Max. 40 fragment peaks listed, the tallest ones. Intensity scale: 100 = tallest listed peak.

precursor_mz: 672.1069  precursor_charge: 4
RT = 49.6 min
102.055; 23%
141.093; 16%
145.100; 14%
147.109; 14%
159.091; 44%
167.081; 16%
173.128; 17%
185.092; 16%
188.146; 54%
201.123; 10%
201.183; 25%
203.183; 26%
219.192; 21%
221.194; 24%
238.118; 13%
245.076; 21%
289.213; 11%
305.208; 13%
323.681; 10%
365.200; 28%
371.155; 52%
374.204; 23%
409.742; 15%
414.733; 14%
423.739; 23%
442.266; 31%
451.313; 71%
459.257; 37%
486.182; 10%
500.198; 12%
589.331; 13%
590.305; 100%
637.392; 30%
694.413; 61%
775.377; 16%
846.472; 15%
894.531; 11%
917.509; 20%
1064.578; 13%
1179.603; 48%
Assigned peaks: 451.313 = y1; 637.392 = y2; 694.413 = y3; 894.531 = y5; 442.266 = b1; 589.331 = b2; 323.681 = b3^2; 374.204 = b4^2; 846.472 = b5; 423.739 = b5^2; 917.509 = b6; 459.257 = b6^2; 1064.578 = b7; 1179.603 = b8; 590.305 = b8^2; 775.377 = b12^2; 365.200 = b4-H2O^2; 414.733 = b5-H2O^2; 167.081 = int(PS-H2O); 173.128 = int(TV-CO); 185.092 = int(PS); 201.123 = int(TV); 245.076 = int(N[Deamidated]E); 371.155 = int(DPSA); 500.198 = int(PSAN[Deamidated]E); 102.055 = imm(E); 159.091 = imm(W); 305.208 = tag ion
Candidate: [iTRAQ8plex]-HFGTVAFDPSAN[Deamidated]ELSLGWK[iTRAQ8plex], 0.90
Mods: an iTRAQ 8-plex tag on the N-terminus, deamidation on N12 and an iTRAQ 8-plex tag on K19; Formula: C110[13C]14H185N29[15N]2O35; Mass error: -2.8 ppm; Share of listed intensity explained: 76%; Cleavages seen: 13 of 18; Residues the ladder does not order: P9-N12, E13-L14, S15-L16

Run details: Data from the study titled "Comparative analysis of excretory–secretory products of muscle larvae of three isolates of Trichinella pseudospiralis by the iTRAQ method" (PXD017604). The sample was taken from Trichinella pseudospiralis. Conditions of this sample: material: excretory-secretory products of muscle larvae; time: muscle larva stage; isolates mixed: USA, Australia, Russia (2 channels each). Proteins were digested with trypsin. The instrument was Q Exactive.